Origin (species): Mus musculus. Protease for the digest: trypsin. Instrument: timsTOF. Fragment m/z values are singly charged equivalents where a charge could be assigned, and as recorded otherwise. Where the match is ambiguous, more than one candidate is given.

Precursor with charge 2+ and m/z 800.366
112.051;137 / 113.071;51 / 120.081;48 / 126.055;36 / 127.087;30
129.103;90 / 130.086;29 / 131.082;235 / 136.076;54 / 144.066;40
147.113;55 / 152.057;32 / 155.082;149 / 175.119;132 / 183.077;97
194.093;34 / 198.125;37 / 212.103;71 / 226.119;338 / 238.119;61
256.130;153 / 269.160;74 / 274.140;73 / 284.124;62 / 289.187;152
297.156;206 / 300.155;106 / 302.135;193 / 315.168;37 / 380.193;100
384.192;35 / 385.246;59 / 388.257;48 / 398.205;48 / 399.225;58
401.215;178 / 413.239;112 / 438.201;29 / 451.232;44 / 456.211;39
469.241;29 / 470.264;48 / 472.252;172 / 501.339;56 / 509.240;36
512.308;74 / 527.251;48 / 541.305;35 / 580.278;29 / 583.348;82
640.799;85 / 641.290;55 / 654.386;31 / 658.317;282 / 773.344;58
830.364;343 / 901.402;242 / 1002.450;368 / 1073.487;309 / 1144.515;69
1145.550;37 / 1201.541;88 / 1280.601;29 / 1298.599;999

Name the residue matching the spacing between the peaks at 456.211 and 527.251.
Gap 71.040: alanine (A), residue mass 71.037.

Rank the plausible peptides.
(ac)-TGTPGAATAGDGEAPER - high

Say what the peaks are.
127.087: int(PG-CO)
144.066: b1
155.082: int(PG)
175.119: y1
183.077: b2-H2O
226.119: int(PGA)
238.119: int(GTP-H2O)
256.130: int(GTP)
274.140: a3
284.124: b3-H2O
297.156: int(PGAA)
302.135: b3
315.168: int(AATA)
384.192: y3-NH3
398.205: int(PGAAT)
401.215: y3
438.201: b5-H2O
456.211: b5
469.241: int(PGAATA)
472.252: y4
509.240: b6-H2O
527.251: b6
580.278: b7-H2O
640.799: y14-H2O++
641.290: y6-NH3
658.317: y6
773.344: y7
830.364: y8
901.402: y9
1002.450: y10
1073.487: y11
1144.515: y12
1201.541: y13
1298.599: y14

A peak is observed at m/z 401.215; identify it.
The ion observed at m/z 401.215 is y3. It represents the last 3 residues (PER), charge 1+.